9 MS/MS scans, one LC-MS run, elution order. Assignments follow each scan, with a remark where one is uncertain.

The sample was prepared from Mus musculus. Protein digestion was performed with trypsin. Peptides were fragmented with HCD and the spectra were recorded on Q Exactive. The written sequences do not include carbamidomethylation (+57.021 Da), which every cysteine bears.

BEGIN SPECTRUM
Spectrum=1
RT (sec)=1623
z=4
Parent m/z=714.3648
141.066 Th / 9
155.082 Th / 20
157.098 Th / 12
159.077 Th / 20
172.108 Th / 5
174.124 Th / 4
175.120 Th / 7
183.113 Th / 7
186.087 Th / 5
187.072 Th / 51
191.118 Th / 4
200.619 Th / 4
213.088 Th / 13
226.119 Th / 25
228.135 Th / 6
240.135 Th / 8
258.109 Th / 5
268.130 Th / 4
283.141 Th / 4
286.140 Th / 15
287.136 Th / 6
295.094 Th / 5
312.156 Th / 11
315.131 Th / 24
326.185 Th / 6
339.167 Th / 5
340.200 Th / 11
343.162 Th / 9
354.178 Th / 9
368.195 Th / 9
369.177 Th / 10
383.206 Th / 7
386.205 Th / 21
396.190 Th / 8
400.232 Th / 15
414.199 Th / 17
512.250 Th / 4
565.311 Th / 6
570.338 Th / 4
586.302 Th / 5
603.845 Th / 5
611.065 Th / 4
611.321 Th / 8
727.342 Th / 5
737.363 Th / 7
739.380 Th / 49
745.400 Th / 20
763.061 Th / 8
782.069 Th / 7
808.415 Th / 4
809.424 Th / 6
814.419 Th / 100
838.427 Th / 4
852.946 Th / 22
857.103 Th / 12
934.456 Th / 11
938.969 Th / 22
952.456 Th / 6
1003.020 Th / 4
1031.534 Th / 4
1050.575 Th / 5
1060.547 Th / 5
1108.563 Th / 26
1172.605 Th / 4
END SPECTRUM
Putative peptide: GEVGAPGAPGGKGDSGAPGERGPPGTAGIPGAR, very strong
Monoisotopic mass: 2853.4118 Da
Mass error: +6.4 ppm
Measured neutral mass: 2853.430 Da
Residues whose order the peaks leave open: G1-E2, P9-G10, G13-D14, G16-A17, P18-E20, G22-A27, G28-I29, P30-A32
Peak identities: y1 at 175.12 | y4 at 400.23 | y4^2 at 200.62 | y6 at 570.34 | y12 at 1050.58 | y13^2 at 603.85 | y16^2 at 745.40 | y18^2 at 809.42 | y19^2 at 852.95 | y21^2 at 938.97 | y22^2 at 1003.02 | y23^2 at 1031.53 | y25^2 at 1108.56 | y25^3 at 739.38 | y26^3 at 763.06 | y27^2 at 1172.61 | y27^3 at 782.07 | y28^3 at 814.42 | y30^3 at 857.10 | b2 at 187.07 | b3 at 286.14 | b4 at 343.16 | b5 at 414.20 | y4-17 at 383.21 | b3-18 at 268.13 | b5-18 at 396.19 | a2 at 159.08 | a5 at 386.21 | int PG at 155.08 | int VG at 157.10 | int GAP at 226.12 | int VGA at 228.14 | int GAPG at 283.14 | int GTAG at 287.14 | int PGGK at 340.20 | int PGGKGD at 512.25

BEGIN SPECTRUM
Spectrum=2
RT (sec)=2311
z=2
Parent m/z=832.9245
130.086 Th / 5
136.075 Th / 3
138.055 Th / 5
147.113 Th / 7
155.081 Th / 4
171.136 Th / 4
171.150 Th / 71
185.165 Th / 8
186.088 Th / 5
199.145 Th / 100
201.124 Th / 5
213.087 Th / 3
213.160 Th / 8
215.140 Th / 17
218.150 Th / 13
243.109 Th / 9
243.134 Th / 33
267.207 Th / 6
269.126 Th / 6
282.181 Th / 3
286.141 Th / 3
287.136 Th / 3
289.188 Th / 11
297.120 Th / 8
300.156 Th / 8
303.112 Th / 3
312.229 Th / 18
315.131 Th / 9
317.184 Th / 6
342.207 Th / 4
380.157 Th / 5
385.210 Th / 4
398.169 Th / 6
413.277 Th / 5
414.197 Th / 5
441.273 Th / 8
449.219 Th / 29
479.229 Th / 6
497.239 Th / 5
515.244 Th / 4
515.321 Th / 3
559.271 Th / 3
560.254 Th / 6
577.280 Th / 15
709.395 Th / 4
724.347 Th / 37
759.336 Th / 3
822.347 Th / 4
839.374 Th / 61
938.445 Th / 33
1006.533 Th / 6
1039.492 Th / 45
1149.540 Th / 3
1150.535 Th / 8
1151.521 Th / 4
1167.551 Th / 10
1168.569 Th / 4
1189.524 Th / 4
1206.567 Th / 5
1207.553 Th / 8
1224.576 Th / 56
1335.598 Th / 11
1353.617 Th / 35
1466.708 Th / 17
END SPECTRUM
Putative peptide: VVIEGQTVDFQCAAK, very strong
Monoisotopic mass: 1663.8240 Da
Mass error: +6.3 ppm
Measured neutral mass: 1663.834 Da
Residues whose order the peaks leave open: none
Peak identities: y1 at 147.11 | y2 at 218.15 | y3 at 289.19 | y4 at 449.22 | y5 at 577.28 | y6 at 724.35 | y7 at 839.37 | y8 at 938.45 | y9 at 1039.49 | y10 at 1167.55 | y11 at 1224.58 | y12 at 1353.62 | y13 at 1466.71 | b2 at 199.15 | b3 at 312.23 | b4 at 441.27 | y1-17 at 130.09 | y2-17 at 201.12 | y5-17 at 560.25 | y7-17 at 822.35 | y10-18 at 1149.54 | y10-17 at 1150.54 | y11-18 at 1206.57 | y11-17 at 1207.55 | y12-18 at 1335.60 | b7-18 at 709.40 | a2 at 171.15 | a4 at 413.28 | int VI-28 at 185.17 | int GQ at 186.09 | int VI at 213.16 | int IE-28 at 215.14 | int IE at 243.13 | int GQT-18 at 269.13 | int GQT at 287.14 | int EGQ-18 at 297.12 | int IEG at 300.16 | int CAA at 303.11 | int EGQ at 315.13

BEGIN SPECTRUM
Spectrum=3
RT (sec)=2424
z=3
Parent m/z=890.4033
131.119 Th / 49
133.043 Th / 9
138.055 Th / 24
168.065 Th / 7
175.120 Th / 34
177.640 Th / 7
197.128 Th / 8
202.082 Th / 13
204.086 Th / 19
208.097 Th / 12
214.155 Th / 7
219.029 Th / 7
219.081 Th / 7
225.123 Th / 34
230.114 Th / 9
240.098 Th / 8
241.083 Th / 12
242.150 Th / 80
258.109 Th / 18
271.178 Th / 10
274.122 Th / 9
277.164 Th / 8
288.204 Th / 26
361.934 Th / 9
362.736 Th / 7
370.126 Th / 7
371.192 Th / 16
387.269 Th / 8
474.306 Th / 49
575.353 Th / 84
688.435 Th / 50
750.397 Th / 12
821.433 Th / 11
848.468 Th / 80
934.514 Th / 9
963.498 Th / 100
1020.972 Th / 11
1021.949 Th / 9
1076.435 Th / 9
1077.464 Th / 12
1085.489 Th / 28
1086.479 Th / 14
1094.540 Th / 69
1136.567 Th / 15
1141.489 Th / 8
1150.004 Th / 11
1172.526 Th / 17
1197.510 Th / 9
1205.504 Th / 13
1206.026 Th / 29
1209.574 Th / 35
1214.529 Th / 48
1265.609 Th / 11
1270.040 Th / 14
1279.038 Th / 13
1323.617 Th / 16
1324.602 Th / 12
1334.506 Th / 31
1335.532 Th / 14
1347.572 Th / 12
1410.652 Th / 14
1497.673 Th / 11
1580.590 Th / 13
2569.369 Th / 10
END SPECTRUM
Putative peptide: IQEEEGRNESSSNDMDCLTSVLR, very strong
Monoisotopic mass: 2668.1705 Da
Mass error: +6.6 ppm
Measured neutral mass: 2668.188 Da
Residues whose order the peaks leave open: I1-Q2, G6-E9
Peak identities: y1 at 175.12 | y2 at 288.20 | y3 at 387.27 | y4 at 474.31 | y5 at 575.35 | y6 at 688.44 | y7 at 848.47 | y8 at 963.50 | y9 at 1094.54 | y10 at 1209.57 | y11 at 1323.62 | y12 at 1410.65 | y13 at 1497.67 | y18^2 at 1020.97 | y20^2 at 1150.00 | y21^2 at 1214.53 | b2 at 242.15 | b3 at 371.19 | b9 at 1085.49 | b10 at 1172.53 | y2-17 at 271.18 | y20-17^2 at 1141.49 | y21-18^2 at 1205.50 | y21-17^2 at 1206.03 | y22-17^2 at 1270.04 | b2-17 at 225.12 | a2 at 214.16 | int SN at 202.08 | int QE-28 at 230.11 | int QE-18 at 240.10 | int QE at 258.11 | int CL at 274.12 | Imm-C(cam) at 133.04

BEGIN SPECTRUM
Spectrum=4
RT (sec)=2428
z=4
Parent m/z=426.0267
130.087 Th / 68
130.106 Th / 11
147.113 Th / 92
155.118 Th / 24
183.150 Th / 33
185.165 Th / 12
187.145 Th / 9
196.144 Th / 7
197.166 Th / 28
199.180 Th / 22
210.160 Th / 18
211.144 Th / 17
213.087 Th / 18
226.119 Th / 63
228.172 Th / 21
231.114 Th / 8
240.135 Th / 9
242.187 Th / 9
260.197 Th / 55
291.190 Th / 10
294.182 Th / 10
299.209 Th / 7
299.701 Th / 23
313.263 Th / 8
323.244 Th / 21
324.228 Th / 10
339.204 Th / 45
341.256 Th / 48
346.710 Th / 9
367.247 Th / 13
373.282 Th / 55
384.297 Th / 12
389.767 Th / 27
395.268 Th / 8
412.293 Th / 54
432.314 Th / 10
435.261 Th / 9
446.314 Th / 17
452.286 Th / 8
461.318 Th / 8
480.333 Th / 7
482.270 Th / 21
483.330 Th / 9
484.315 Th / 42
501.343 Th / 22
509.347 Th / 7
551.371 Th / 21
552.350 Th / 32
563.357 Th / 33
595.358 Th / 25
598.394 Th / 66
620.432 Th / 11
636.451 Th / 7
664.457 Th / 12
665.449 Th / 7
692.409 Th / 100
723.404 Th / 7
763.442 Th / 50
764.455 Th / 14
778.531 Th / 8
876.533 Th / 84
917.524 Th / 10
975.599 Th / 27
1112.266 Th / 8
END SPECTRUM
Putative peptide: KVIAPLRLPDPQILK, very strong
Monoisotopic mass: 1700.0713 Da
Mass error: +3.8 ppm
Measured neutral mass: 1700.078 Da
Residues whose order the peaks leave open: K1-V2, L6-R7, P9-D10
Peak identities: y1 at 147.11 | y2 at 260.20 | y3 at 373.28 | y3^2 at 187.15 | y4 at 501.34 | y5 at 598.39 | y5^2 at 299.70 | b2 at 228.17 | b3 at 341.26 | b4 at 412.29 | b5 at 509.35 | b7 at 778.53 | b7^2 at 389.77 | b8^2 at 446.31 | b10^2 at 552.35 | y1-17 at 130.09 | y2-18 at 242.19 | y4-18 at 483.33 | y4-17 at 484.32 | y5-17^2 at 291.19 | b2-18 at 210.16 | b2-17 at 211.14 | b3-18 at 323.24 | b3-17 at 324.23 | b4-17 at 395.27 | a3 at 313.26 | a4 at 384.30 | int PD at 213.09 | int PQ at 226.12 | int PQI at 339.20 | int PLR at 367.25 | int PQIL at 452.29 | int PLRL at 480.33 | int RLPD at 482.27 | int PLRLPD at 692.41

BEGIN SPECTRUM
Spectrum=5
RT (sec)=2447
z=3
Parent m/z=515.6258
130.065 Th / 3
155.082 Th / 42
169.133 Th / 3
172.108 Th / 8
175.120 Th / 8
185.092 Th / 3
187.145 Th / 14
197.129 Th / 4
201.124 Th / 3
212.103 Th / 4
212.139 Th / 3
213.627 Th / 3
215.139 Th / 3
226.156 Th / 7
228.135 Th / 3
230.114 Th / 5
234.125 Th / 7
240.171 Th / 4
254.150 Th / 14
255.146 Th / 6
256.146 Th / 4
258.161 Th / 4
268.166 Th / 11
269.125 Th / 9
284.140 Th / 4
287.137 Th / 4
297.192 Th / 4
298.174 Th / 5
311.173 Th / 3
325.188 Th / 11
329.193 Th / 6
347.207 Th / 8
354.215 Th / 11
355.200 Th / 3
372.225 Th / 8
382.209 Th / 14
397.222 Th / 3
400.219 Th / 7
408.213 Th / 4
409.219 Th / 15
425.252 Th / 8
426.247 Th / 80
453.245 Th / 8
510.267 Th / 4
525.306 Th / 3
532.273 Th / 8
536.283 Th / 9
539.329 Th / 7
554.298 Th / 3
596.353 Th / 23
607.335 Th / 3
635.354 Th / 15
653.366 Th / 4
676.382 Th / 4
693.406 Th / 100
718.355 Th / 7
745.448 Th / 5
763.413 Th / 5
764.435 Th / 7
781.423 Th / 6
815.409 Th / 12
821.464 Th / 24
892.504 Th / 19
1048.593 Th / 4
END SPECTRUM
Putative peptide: GATGLPGVAGAPGLPGPR, very strong
Monoisotopic mass: 1543.8471 Da
Mass error: +5.5 ppm
Measured neutral mass: 1543.856 Da
Residues whose order the peaks leave open: G1-T3, G16-P17
Peak identities: y1 at 175.12 | y3 at 329.19 | y4 at 426.25 | y4^2 at 213.63 | y5 at 539.33 | y6 at 596.35 | y7 at 693.41 | y7^2 at 347.21 | y9 at 821.46 | y10 at 892.50 | y12 at 1048.59 | b3 at 230.11 | b4 at 287.14 | b5 at 400.22 | b7 at 554.30 | b8 at 653.37 | b10 at 781.42 | y2-17 at 255.15 | y4-17 at 409.22 | y7-17 at 676.38 | b3-18 at 212.10 | b4-18 at 269.13 | b5-18 at 382.21 | b7-18 at 536.28 | b8-18 at 635.35 | b10-18 at 763.41 | a5 at 372.23 | int PG at 155.08 | int GVA at 228.14 | int PGV at 254.15 | int GLP at 268.17 | int GLPG at 325.19 | int PGVAGA at 453.25

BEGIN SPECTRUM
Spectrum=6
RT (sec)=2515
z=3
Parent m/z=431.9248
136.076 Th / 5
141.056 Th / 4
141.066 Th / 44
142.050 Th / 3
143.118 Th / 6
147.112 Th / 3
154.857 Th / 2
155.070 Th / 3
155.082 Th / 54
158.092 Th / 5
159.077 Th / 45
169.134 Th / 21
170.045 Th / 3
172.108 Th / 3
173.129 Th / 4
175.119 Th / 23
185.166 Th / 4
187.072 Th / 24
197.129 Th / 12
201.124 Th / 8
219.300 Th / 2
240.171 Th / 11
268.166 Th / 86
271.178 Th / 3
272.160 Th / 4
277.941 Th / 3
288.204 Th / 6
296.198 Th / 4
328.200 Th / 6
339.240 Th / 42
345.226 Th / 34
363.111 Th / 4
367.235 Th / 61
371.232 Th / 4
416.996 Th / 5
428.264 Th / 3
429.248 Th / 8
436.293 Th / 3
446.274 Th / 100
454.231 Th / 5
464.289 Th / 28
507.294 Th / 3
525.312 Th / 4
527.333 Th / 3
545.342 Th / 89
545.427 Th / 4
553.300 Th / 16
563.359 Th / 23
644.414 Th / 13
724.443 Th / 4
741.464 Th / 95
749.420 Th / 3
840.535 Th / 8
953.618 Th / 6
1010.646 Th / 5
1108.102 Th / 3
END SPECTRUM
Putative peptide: GEPGLVPVVTGIR, very strong
Monoisotopic mass: 1292.7452 Da
Mass error: +5.7 ppm
Measured neutral mass: 1292.753 Da
Residues whose order the peaks leave open: G1-E2
Peak identities: y1 at 175.12 | y2 at 288.20 | y3 at 345.23 | y4 at 446.27 | y5 at 545.34 | y6 at 644.41 | y7 at 741.46 | y7^2 at 371.23 | y8 at 840.54 | y9 at 953.62 | y10 at 1010.65 | b2 at 187.07 | b5 at 454.23 | b6 at 553.30 | b8 at 749.42 | y1-17 at 158.09 | y2-17 at 271.18 | y3-17 at 328.20 | y4-18 at 428.26 | y4-17 at 429.25 | y5-18 at 527.33 | y7-17 at 724.44 | a2 at 159.08 | int PG at 155.08 | int VP-28 at 169.13 | int VT-28 at 173.13 | int VP at 197.13 | int VT at 201.12 | int PGL at 268.17 | int TGI at 272.16 | int VPV at 296.20 | int PGLV at 367.24 | int PGLVP at 464.29 | int PGLVPV at 563.36

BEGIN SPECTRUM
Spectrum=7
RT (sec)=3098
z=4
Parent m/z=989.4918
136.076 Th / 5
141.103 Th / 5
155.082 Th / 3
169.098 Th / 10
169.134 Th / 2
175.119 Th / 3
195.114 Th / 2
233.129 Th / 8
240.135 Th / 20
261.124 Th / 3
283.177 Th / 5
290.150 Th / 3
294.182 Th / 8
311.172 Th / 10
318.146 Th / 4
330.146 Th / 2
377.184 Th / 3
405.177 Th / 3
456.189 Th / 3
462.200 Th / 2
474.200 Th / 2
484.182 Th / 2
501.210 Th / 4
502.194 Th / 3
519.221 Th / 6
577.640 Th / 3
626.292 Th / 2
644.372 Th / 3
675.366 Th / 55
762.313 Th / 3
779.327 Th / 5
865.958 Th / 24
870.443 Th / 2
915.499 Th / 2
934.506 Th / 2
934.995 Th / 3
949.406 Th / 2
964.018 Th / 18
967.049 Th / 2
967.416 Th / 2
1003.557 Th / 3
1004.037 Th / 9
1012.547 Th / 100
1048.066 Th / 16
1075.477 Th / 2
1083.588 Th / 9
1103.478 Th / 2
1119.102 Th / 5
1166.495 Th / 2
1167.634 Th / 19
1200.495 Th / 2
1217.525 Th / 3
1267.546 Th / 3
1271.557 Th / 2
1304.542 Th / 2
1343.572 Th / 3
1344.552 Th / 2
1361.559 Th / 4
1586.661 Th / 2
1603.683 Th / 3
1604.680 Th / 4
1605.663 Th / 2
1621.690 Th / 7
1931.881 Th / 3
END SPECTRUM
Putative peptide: GPYSNPYSTSYSGPYPAAAPPVPASNYPTISRPLVCR, very strong
Monoisotopic mass: 3953.9047 Da
Mass error: +8.4 ppm
Measured neutral mass: 3953.938 Da
Residues whose order the peaks leave open: G1-P2, P6-T9, S10-Y11, P14-Y15, P23-C36
Peak identities: y1 at 175.12 | y15^2 at 865.96 | y15^3 at 577.64 | y16^2 at 915.50 | y17^2 at 964.02 | y18^2 at 1012.55 | y18^3 at 675.37 | y19^2 at 1048.07 | y20^2 at 1083.59 | y21^2 at 1119.10 | y22^2 at 1167.63 | b2 at 155.08 | b3 at 318.15 | b4 at 405.18 | b5 at 519.22 | b9 at 967.42 | b11 at 1217.53 | b12 at 1304.54 | b13 at 1361.56 | b15 at 1621.69 | y18-17^2 at 1004.04 | b5-18 at 501.21 | b5-17 at 502.19 | b7-17 at 762.31 | b9-18 at 949.41 | b11-17 at 1200.50 | b13-18 at 1343.57 | b13-17 at 1344.55 | b15-18 at 1603.68 | b15-17 at 1604.68 | a3 at 290.15 | a4 at 377.18 | int PA-28 at 141.10 | int PA at 169.10 | int PP at 195.11 | int PY-28 at 233.13 | int PAA at 240.14 | int PY at 261.12 | int PPV at 294.18 | int PAAA at 311.17 | int PYSN at 462.20 | Imm-Y at 136.08

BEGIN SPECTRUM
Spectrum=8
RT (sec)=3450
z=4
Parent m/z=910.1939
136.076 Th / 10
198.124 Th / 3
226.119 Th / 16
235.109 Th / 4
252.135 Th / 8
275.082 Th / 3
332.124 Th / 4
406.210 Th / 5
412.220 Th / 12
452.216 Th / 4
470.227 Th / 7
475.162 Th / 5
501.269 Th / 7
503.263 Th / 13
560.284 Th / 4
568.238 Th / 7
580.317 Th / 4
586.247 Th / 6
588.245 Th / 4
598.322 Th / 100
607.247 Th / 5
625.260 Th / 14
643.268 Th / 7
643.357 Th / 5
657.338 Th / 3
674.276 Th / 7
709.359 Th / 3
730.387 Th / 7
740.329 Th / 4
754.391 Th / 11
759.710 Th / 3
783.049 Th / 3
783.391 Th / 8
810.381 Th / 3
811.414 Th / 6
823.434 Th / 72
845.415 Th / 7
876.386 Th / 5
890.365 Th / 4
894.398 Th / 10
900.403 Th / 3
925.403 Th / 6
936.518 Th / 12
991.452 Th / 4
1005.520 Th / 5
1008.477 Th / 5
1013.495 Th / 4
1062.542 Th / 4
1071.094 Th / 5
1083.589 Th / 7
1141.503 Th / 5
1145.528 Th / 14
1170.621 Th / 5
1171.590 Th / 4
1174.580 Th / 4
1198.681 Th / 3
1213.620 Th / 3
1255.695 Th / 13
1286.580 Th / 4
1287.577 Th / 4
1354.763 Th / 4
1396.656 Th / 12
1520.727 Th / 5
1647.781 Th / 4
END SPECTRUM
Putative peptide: TGDSGPAGPPGPPGPPGPPGPPSGGYDFSFLPQPPQEK, strong
Monoisotopic mass: 3636.7161 Da
Mass error: +8.3 ppm
Measured neutral mass: 3636.746 Da
Residues whose order the peaks leave open: T1-A7, P10-G11, P13-G14, P15-G17, P18-G20, P21-F28, P32-Q33, P35-K38
Peak identities: y4 at 501.27 | y5 at 598.32 | y7 at 823.43 | y7^2 at 412.22 | y8 at 936.52 | y9 at 1083.59 | y10 at 1170.62 | b7 at 586.25 | b8 at 643.27 | b9 at 740.33 | b11 at 894.40 | b12 at 991.45 | b14 at 1145.53 | b17 at 1396.66 | b20 at 1647.78 | y6-17 at 709.36 | b7-18 at 568.24 | b8-18 at 625.26 | b11-18 at 876.39 | int PQ-28 at 198.12 | int PQ at 226.12 | int FS at 235.11 | int GPP at 252.14 | int PGPPG at 406.21 | int PPQE at 452.22 | int PPGPPG at 503.26 | Imm-Y at 136.08
Another precursor seems to contribute: GGCEAIVDTGTSLLVGPVEEVKELQK (3+), giving b3 at 275.08 | b5 at 475.16 | b6 at 588.25 | y11 at 1255.70 | y12 at 1354.76

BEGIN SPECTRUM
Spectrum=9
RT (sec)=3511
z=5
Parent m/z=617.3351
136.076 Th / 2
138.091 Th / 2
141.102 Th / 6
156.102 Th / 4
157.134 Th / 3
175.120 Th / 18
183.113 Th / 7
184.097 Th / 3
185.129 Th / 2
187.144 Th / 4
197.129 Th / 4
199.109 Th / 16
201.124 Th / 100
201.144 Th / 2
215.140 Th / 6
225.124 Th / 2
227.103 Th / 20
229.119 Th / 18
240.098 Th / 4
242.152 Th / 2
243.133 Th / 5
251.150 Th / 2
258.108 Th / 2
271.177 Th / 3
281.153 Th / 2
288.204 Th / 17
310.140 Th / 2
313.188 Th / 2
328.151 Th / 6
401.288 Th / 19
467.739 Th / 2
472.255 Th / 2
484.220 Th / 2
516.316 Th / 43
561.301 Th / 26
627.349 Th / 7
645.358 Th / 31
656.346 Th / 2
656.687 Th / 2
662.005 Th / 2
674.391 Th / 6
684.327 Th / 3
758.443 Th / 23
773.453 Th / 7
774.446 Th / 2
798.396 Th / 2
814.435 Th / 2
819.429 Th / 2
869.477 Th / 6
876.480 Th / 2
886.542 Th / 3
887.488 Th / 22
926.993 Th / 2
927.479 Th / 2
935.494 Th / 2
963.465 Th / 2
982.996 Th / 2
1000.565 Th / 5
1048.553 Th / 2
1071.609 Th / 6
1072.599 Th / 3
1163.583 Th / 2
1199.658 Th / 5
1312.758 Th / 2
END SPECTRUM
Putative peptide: DLPETLNELHLDHNKIQAIELEDLLR isolated at M+1, moderate; alternatively DLPETLDELHLDHNKIQAIELEDLLR, very weak
More than one peptide fits the precursor and some of the fragments.
Measured neutral mass: 3081.639 Da (M+1 peak)
Peak identities (best match): y1 at 175.12 | y2 at 288.20 | y3 at 401.29 | y4 at 516.32 | y5 at 645.36 | y6 at 758.44 | y7 at 887.49 | y8 at 1000.57 | y9 at 1071.61 | y10 at 1199.66 | y11 at 1312.76 | y22^3 at 876.48 | b2 at 229.12 | y2-17 at 271.18 | y5-18 at 627.35 | y7-18 at 869.48 | a2 at 201.12 | int AI-28 at 157.13 | int AI at 185.13 | int TL-28 at 187.14 | int TL-18 at 197.13 | int PE-28 at 199.11 | int TL at 215.14 | int EL-18 at 225.12 | int PE at 227.10 | int IQ at 242.15 | int EL at 243.13 | int LH at 251.15 | int PET-18 at 310.14 | int IQA at 313.19 | int PET at 328.15 | int PETLNE at 684.33